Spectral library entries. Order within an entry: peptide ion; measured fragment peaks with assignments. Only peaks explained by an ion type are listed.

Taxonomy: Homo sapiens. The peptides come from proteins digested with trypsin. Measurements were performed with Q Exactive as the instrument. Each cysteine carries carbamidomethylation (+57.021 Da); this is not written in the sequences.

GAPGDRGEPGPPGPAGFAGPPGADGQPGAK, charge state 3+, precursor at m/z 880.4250
226.1186 19 b3
372.2234 68 y4
449.2248 19 y10++
496.2321 16 b11++
497.7507 98 y11++
557.3034 31 y6
612.2740 25 internal-PGDRGE
621.7965 20 b14++
685.8217 17 b16++
712.3353 19 a8
740.3318 84 b8
759.3608 25 b17++
800.3874 17 y9
823.3859 18 b19++
873.4329 29 y20++
894.4058 54 b10
897.4418 76 y10
994.4893 100 y11
1051.5157 95 y12
1122.5536 50 y13
1126.0182 16 b26-NH3++
1145.5359 41 b13
1326.6521 22 y15
1517.7147 16 b17
1588.7554 18 b18
1645.7703 41 b19
Match confidence: 0.99

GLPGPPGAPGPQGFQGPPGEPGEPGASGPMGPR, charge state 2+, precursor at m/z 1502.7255
323.1714 9 internal-PPGA
329.1929 7 y3
380.1931 8 internal-PGPQ
477.2457 31 internal-PGPPGA
614.3073 10 y6
619.3571 10 a8
647.3516 25 b8
701.3401 11 y7
926.4512 76 y10
1179.5538 74 y25++
1209.5687 100 y13
1340.6344 77 y29++
1358.6863 9 b15
1369.1388 8 y30++
1395.6313 8 y15
1415.7042 11 b16
1417.6708 91 y31++
1492.6873 15 y16
1589.7389 47 y17
1646.7599 45 y18
1757.7955 8 y19-NH3
1774.8235 13 y19
1795.8843 10 b20
1978.9126 16 y21
2204.0132 10 y23
2358.0879 63 y25
2583.1936 13 y28
Match confidence: 0.99